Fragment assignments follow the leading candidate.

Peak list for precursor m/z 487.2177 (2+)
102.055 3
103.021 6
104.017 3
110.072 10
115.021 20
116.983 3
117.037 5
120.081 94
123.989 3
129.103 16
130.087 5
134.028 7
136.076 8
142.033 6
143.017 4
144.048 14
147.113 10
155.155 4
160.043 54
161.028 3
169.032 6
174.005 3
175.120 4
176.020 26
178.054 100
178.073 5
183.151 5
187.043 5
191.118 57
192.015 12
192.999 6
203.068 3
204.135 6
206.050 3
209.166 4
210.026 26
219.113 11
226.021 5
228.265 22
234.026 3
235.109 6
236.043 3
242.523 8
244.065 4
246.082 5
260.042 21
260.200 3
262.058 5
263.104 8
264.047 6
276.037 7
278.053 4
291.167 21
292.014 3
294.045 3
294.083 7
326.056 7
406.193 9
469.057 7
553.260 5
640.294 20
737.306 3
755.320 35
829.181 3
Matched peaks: 147.113 y1 +K, 204.135 y2 +G, 291.167 y3 +S, 406.193 y4 +D, 553.260 y5 +F, 640.294 y6 +S, 755.320 y7 +D, 219.113 b2 +AF, 129.103 y1-H2O, 130.087 y1-NH3, 737.306 y7-H2O, 191.118 a2, 120.081 Imm-F
Best candidate: AFDSFDSGK
Reliability: 0.99
Modifications: none
Formula: C43H60N10O16
Calculated mass: 972.4189 Da
Intensity explained: 37%
Bonds covered: 7 of 8
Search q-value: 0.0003
Protein: Troponin C-like isoform X1 (LOC112457490, A0A6J1Q2H4)
Observed mass: 972.421 Da

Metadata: The specimen is from Temnothorax nylanderi. Haemolymph in ammonium bicarbonate, reduced (DTT), alkylated (iodoacetamide), LysC/trypsin digested, C18 StageTip; nanoLC 50 cm C18, 90 min gradient, Orbitrap Exploris 480 Top20 DDA with HCD. Digestion of the proteins employed trypsin. Frag. method: HCD.